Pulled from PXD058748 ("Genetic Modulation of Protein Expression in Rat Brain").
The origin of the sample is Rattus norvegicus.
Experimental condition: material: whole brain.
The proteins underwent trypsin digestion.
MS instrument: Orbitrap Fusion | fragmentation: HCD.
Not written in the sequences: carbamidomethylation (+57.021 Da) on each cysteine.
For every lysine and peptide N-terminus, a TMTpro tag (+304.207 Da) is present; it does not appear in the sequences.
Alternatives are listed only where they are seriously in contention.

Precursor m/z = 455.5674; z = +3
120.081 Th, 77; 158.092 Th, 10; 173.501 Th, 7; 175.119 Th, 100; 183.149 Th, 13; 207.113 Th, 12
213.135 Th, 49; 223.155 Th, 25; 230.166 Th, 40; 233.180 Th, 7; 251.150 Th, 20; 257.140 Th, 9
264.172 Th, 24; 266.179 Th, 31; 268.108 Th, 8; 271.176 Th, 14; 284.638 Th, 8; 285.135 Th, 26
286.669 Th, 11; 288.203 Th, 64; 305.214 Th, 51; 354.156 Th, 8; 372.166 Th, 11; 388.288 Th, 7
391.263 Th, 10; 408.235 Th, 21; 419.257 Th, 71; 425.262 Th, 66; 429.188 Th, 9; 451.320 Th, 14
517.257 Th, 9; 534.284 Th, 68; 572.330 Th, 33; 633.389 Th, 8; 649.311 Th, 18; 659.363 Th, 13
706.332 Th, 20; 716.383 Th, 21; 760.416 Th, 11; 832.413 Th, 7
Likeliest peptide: NDDGSFHIR, probability 99%
Modified residues: only the fixed ones | Share of listed intensity explained: 81% | Bonds covered: 8 of 8 | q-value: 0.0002 | Protein match: Similar to CG31653-PA, isoform CRA_a (Bltp3b, A6IFS5) | Protein positions: 1350-1358 | Organism: Rattus norvegicus | Observed mass: 1363.680 Da | Order not shown by the fragments: none
Interpreted peaks:
175.12 y(1)
120.08 imm(F)
419.26 b(1)
534.28 b(2)
425.26 y(3)
288.20 y(2)
305.21 whole tag
213.14 y(3)²⁺
572.33 y(4)
285.14 int. FH
223.16 int. HI-CO
716.38 y(6)
408.24 y(3)-NH3
251.15 int. HI
706.33 b(4)
649.31 b(3)
271.18 y(2)-NH3
659.36 y(5)
372.17 int. SFH
286.67 y(4)²⁺
158.09 y(1)-NH3
391.26 a(1)
517.26 b(2)-NH3
429.19 int. GSFH
257.14 int. FH-CO
354.16 int. SFH-H2O